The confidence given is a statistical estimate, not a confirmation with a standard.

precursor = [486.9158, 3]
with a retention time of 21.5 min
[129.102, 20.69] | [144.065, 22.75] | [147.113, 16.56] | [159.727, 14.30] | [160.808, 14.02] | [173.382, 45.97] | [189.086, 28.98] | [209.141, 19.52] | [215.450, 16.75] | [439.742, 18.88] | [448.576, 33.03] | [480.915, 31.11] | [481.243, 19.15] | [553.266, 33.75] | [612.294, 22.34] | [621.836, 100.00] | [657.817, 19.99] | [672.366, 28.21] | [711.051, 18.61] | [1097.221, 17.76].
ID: DTSLRVPHGEYGK (confidence 0.90)
Molecular formula: C63H99N19O21
Calculated monoisotopic mass: 1457.7263 Da
Bonds covered: 5 of 12
Order taken from the database: S3-V6, P7-H8, G9-G12
Ion assignments: y1 +K 147.113, y5 553.266, y11++ 621.836, y12+++ +T 448.576, b6 672.366, y1-H2O 129.102, a2 189.086, p-H2O+++ 480.915, p-NH3+++ 481.243

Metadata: Sample: Ferrimicrobium acidiphilum DSM 19497. Conditions of this sample: strain: DSM 19497; material: cells. Protein digestion was performed with trypsin. Spectra were recorded on Orbitrap Fusion using HCD fragmentation.